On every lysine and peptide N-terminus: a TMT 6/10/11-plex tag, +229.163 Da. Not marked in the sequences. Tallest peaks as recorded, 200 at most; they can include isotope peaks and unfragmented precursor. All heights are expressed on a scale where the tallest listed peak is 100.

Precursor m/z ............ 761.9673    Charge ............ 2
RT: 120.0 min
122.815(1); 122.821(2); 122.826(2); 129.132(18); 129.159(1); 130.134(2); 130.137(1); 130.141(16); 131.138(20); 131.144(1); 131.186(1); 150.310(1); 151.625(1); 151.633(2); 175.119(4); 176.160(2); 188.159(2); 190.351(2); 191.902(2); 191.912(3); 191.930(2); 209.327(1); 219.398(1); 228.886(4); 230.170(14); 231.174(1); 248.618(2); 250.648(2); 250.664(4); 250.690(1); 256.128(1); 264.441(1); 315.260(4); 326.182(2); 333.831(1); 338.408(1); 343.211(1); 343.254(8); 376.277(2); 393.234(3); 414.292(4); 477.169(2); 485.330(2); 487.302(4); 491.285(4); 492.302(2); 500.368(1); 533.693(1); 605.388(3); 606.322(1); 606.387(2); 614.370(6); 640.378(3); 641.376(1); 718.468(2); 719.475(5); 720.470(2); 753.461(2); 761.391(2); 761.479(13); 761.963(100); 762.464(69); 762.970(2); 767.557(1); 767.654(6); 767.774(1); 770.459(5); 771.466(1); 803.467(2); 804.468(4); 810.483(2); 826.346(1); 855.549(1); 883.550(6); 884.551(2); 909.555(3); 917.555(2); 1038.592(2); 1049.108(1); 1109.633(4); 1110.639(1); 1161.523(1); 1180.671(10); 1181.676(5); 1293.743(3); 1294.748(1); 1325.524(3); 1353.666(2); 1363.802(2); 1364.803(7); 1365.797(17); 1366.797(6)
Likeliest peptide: IAAEVGLPLSPAR
Estimated probability: 0.90
PTMs: only the fixed ones; Cleavages seen: 9 of 12; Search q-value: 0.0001; Neutral mass: 1521.920 Da
Fragment assignments: 129.132 = reporter ion | 130.134 = reporter ion | 130.137 = reporter ion | 130.141 = reporter ion | 131.138 = reporter ion | 131.144 = reporter ion | 175.119 = y1 | 230.170 = cleaved tag | 231.174 = cleaved tag isotope | 256.128 = internal SPA | 315.260 = a1 | 326.182 = y3-NH3 | 343.211 = y3 | 343.254 = b1 | 414.292 = b2 | 485.330 = b3 | 614.370 = b4 | 640.378 = y6 | 641.376 = y6 isotope | 753.461 = y7 | 761.963 = prec++ | 762.464 = prec++ isotope | 762.970 = prec++ 2nd isotope | 770.459 = b6 | 771.466 = b6 isotope | 810.483 = y8 | 855.549 = a7 | 883.550 = b7 | 884.551 = b7 isotope | 909.555 = y9 | 1038.592 = y10 | 1109.633 = y11 | 1110.639 = y11 isotope | 1180.671 = y12 | 1181.676 = y12 isotope

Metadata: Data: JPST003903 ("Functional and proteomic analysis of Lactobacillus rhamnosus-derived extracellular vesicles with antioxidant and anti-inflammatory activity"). The sample was obtained from Lacticaseibacillus rhamnosus. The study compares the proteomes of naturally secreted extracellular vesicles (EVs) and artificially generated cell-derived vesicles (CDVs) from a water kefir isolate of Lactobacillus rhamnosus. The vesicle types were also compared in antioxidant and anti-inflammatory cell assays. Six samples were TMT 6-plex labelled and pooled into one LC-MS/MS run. Conditions of this sample: strain: BS-Pro-8 (KCTC 15876BP); material: bacterial vesicles (extracellular vesicles and cell-derived vesicles, pooled); method: TMT 6-plex, nano-LC C18, Orbitrap Exploris 480; tmt channels: extracellular vesicles and cell-derived vesicles. Proteins were proteolysed with trypsin. How were the ions fragmented? By HCD.